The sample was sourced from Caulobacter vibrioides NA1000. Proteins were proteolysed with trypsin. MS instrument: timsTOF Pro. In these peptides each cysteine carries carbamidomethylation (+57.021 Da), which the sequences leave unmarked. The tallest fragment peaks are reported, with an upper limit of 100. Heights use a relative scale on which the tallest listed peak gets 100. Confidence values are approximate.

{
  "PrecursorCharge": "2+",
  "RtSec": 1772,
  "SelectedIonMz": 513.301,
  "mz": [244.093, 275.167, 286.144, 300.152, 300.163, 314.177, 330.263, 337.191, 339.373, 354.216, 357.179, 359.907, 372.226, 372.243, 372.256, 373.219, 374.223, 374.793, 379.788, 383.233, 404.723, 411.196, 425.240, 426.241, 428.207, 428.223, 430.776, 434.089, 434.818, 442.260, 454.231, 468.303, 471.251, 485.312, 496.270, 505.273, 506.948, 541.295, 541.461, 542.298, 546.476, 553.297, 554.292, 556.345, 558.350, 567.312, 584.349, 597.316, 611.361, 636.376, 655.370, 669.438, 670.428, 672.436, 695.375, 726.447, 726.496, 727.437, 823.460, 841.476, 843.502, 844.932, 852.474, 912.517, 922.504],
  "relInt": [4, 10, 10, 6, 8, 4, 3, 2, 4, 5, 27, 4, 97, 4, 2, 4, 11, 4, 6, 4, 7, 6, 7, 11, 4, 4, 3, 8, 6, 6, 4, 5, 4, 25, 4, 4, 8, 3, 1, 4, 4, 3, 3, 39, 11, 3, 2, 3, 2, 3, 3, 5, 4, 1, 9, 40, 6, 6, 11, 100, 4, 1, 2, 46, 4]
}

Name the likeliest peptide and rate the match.
LADGLALPAGK (very high, 99%)

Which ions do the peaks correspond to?
* 841.476 = y9
* 372.226 = y4
* 912.517 = y10
* 726.447 = y8
* 556.345 = y6
* 357.179 = b4
* 485.312 = y5
* 823.460 = y9-H2O
* 275.167 = y3
* 300.152 = b3
* 354.216 = y4-H2O
* 669.438 = y7
* 244.093 = int. ADG
* 541.295 = b6
* 636.376 = b7-H2O

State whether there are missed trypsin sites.
Missed cleavages: none.

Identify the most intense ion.
You are looking at y9 at m/z 841.476, which corresponds to the last 9 residues (DGLALPAGK), charge 1+.

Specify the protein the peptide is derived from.
Copper(I)-binding protein (CCNA_03617, A0A0H3CFF5), residues 84 to 94.